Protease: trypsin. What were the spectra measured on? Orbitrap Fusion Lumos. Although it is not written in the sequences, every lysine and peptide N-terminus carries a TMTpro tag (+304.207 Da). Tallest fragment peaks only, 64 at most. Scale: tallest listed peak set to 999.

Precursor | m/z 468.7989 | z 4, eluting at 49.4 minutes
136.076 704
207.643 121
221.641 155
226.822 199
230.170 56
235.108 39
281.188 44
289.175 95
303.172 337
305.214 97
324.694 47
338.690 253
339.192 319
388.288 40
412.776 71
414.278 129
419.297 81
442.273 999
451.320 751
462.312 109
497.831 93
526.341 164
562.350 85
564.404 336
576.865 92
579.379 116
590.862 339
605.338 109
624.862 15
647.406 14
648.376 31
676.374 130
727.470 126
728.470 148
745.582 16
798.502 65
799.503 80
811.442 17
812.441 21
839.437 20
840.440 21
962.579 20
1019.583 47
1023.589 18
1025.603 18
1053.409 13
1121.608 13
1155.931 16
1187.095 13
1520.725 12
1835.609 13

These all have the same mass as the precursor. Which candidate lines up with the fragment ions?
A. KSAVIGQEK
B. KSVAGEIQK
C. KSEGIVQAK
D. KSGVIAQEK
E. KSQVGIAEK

Answer: B
Matches among the b and y ions: 3 for A, 8 for B, 3 for C, 2 for D and 3 for E.

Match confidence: high, 99%
Fragment matches: 451.320 = y1 | 579.379 = y2 | 412.776 = b2 2+ | 462.312 = b3 2+ | 497.831 = b4 2+ | 526.341 = b5 2+ | 590.862 = b6 2+ | 647.406 = b7 2+ | 562.350 = y2-NH3 | 305.214 = cleaved tag